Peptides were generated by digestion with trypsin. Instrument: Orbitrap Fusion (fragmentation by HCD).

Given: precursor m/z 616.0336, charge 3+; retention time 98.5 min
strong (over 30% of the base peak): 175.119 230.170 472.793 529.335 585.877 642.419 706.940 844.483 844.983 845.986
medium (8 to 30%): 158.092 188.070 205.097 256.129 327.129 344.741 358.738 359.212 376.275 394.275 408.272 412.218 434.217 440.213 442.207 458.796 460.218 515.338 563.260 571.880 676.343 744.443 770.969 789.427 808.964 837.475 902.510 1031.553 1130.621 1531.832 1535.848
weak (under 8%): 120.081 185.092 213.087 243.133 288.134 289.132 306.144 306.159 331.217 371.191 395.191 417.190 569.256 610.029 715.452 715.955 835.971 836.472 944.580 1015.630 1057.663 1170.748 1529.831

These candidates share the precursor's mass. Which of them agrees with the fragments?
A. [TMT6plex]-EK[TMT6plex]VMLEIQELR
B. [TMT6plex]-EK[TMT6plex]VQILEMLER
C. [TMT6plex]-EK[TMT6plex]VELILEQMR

C

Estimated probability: 99%
Fragment assignments: b6++ (585.877), b5++ (529.335), b4++ (472.793), b7++ (642.419), b8++ (706.940), intact tag (230.170), y1 (175.119), y5 (676.343), y7 (902.510), y3 (434.217), y6 (789.427), y8 (1031.553), b2++ (358.738), y10++ (744.443), b9++ (770.969), b1 (359.212), b3++ (408.272), y9 (1130.621), y1-NH3 (158.092), y4 (563.260), y2-NH3 (289.132), int EL (243.133), b5 (1057.663), p-H2O+++ (610.029), a1 (331.217), b4 (944.580), b6 (1170.748), y2 (306.159), y3-NH3 (417.190), int LEQ (371.191)